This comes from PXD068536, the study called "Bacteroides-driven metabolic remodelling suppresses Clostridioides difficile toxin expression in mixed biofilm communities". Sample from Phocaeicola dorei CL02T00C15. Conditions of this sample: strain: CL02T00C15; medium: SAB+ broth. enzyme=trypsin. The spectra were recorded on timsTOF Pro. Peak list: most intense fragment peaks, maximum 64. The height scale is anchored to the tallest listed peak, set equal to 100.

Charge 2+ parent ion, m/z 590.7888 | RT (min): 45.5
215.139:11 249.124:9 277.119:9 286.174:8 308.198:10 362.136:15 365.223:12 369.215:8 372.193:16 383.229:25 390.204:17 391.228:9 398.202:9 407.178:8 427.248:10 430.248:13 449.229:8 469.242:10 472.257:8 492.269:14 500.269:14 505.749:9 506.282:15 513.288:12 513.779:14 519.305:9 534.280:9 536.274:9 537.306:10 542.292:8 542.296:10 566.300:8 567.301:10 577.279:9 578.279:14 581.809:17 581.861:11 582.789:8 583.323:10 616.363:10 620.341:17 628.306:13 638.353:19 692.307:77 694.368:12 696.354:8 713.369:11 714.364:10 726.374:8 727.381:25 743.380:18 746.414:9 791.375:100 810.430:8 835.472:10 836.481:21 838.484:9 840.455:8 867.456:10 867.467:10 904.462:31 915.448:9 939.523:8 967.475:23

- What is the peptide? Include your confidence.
  EFIVDM[Oxidation]WPK
P(correct): 99%

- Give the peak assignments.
  249.12 is a2, 277.12 is b2, 362.14 is internal VDM[Oxidation], 372.19 is b3-H2O, 390.20 is b3, 430.25 is y3, 577.28 is y4, 628.31 is y5-CH4SO, 692.31 is y5, 727.38 is y6-CH4SO, 791.38 is y6, 904.46 is y7

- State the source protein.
  Lipoprotein (E1J06_13170, A0AAX2R576), residues 447 to 455.

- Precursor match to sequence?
  Theoretical m/z 590.7890; mass error -0.3 ppm.

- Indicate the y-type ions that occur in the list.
  y3, y4, y5, y6 and y7.

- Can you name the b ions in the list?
  b2 and b3.